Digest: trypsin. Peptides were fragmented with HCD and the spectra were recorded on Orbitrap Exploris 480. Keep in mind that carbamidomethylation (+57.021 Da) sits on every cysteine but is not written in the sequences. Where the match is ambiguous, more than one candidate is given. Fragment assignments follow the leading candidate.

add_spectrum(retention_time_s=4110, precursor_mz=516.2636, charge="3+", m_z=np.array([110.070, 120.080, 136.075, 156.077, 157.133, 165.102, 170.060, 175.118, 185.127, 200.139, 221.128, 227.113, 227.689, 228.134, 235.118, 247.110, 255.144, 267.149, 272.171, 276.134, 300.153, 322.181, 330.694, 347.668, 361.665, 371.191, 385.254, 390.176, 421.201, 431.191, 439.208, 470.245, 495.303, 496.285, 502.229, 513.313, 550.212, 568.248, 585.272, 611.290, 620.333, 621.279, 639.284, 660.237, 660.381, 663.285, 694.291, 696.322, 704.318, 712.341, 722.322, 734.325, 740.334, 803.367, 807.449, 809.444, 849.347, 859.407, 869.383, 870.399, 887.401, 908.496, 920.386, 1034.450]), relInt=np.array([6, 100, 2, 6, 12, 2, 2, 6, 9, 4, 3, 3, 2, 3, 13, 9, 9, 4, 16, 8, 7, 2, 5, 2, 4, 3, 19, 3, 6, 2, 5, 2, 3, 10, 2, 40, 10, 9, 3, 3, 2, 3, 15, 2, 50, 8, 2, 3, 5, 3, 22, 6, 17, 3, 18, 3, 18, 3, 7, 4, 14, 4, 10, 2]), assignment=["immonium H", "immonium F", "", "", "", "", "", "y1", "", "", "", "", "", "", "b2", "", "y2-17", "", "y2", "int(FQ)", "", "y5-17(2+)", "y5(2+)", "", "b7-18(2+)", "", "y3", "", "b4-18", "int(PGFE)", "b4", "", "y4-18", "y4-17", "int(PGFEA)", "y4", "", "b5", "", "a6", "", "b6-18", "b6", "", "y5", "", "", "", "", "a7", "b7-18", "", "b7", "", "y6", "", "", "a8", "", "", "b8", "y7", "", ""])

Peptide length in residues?
It has 13 residues.

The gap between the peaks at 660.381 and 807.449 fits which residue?
A difference of 147.068 is observed; it matches phenylalanine (F), residue mass 147.068.

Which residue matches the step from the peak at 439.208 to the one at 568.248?
A gap of 129.040 fits glutamate (E), residue mass 129.043.

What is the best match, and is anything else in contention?
1. HPGFEATFFQLPR	0.99